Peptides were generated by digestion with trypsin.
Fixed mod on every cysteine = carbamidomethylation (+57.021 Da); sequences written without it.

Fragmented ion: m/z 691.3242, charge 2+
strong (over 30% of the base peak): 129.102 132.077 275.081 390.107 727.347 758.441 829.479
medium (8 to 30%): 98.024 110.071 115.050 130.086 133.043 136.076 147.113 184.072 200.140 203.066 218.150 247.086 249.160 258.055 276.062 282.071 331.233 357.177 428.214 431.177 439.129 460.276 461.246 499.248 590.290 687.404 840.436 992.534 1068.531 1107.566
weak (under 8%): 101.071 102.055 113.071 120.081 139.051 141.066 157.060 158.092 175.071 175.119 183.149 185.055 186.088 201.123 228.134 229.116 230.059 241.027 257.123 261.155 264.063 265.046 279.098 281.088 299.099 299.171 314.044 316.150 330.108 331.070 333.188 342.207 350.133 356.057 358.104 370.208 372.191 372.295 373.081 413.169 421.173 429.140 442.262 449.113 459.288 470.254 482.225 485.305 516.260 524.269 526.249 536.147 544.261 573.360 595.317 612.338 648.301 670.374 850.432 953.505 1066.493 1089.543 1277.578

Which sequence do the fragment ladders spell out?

The precursor m/z of 691.3242 at charge 2+ translates to a neutral mass of 1380.634 Da.

For the y series, read from the C-terminus and start from water plus a proton (19.018):
y1 147.113: +128.095 = K
y2 218.150: +71.037 = A
y3 331.233: +113.083 = L/I
y4 460.276: +129.043 = E
y5 573.360: +113.084 = L/I
y6 687.404: +114.044 = N
y7 758.441: +71.037 = A
y8 829.479: +71.038 = A
y9 992.534: +163.055 = Y
y10 1107.566: +115.032 = D
Gap between the last y ion and the whole peptide (MH+): 274.08 = maybe C(+57.02) + N; order not shown

b ladder, read from the N-terminal end, beginning with a proton (1.007):
b2 275.081: +274.074 = maybe C(+57.02) + N; order not shown
b3 390.107: +115.026 = D

Together the steps give <gap 274.074>DYAANLELAK, with each open stretch written as its mass. Each L may be isoleucine.

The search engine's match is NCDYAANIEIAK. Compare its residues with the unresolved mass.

The gap of 274.074 is NC(cam), calculated 274.074.
Calculated mass 1380.634 Da; observed 1380.634 Da.

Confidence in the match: 0.99
Labelled peaks: 147.11 = y1, 218.15 = y2, 331.23 = y3, 460.28 = y4, 573.36 = y5, 687.40 = y6, 758.44 = y7, 829.48 = y8, 992.53 = y9, 1107.57 = y10, 275.08 = b2, 390.11 = b3, 129.10 = y1-18, 130.09 = y1-17, 200.14 = y2-18, 201.12 = y2-17, 442.26 = y4-18, 670.37 = y6-17, 258.06 = b2-17, 373.08 = b3-17, 536.15 = b4-17, 247.09 = a2, 257.12 = internal-AAN, 299.17 = internal-ANI, 350.13 = internal-DYA, 357.18 = internal-NIE, 370.21 = internal-AANI, 421.17 = internal-DYAA, 428.21 = internal-ANIE, 439.13 = internal-CDY, 102.06 = immonium E, 133.04 = immonium C(cam), 136.08 = immonium Y